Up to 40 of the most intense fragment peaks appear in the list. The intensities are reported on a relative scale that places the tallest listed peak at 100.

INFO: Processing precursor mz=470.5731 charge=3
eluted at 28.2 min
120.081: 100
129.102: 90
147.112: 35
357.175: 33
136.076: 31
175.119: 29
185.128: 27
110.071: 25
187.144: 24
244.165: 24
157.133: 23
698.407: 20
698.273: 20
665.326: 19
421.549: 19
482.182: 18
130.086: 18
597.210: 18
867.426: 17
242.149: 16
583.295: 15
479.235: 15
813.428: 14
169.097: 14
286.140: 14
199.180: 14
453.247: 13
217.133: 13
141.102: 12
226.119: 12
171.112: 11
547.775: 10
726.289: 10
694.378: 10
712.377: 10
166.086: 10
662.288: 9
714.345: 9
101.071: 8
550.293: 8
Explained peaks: imm. F at 120.081; y1-H2O at 129.102; y1-NH3 at 130.086; imm. Y at 136.076; y1 at 147.112; a2 at 217.133; internal PAG at 226.119; internal AVD at 286.140; y12+++ at 421.549; y10++ at 547.775; y11++ at 583.295; y7 at 867.426
Proposed peptide: FPAGAVDNYKAEK
Estimated confidence: 0.90
Modifications: none; Chemical formula: C64H96N16O20; Theoretical neutral mass: 1408.6987 Da; Precursor mass error: -0.9 ppm; Cleavages seen: 5 of 12; Residues whose order the peaks leave open: G4-V6, D7-E12

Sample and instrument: The biological source of the sample is Maribacter sp. MAR_2009_72. Recorded for this sample: strain: MAR_2009_72 (DSM 29384); material: cells; medium: HaHa_100V with 0.3 g/L casamino acids; treatment: galactose; dose: 2 g/L; time: harvest at OD600 0.25. Protein cleavage by trypsin. The mass spectrometer used was Q Exactive HF, with HCD as the fragmentation method.